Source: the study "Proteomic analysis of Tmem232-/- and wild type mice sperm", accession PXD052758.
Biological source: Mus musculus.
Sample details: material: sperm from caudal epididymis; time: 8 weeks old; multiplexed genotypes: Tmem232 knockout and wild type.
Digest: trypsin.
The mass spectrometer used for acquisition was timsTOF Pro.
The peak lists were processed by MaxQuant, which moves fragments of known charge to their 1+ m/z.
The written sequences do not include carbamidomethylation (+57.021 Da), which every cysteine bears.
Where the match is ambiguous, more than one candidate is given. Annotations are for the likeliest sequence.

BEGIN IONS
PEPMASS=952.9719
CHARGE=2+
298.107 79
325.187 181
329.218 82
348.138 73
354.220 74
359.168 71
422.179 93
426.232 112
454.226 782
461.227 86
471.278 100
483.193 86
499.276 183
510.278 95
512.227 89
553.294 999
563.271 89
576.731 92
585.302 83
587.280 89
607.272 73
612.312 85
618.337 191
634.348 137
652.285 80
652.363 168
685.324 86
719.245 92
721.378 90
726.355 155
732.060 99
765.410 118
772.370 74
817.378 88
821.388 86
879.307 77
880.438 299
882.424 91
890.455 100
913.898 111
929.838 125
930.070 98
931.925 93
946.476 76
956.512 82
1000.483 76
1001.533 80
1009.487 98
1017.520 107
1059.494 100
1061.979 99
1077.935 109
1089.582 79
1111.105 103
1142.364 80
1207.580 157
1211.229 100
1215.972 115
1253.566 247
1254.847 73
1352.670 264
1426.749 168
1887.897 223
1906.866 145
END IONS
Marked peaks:
b5: 553.294
b4: 454.226
y7: 880.438
y10: 1253.566
y5: 618.337
b3: 325.187
b6: 652.363
y12²⁺: 726.355
b6-H2O: 634.348
y6: 765.410
a4: 426.232
Best candidate: (+26.02)-LGQEVVCNVDFGLICR
P(correct): 0.40
Alternative assignments: -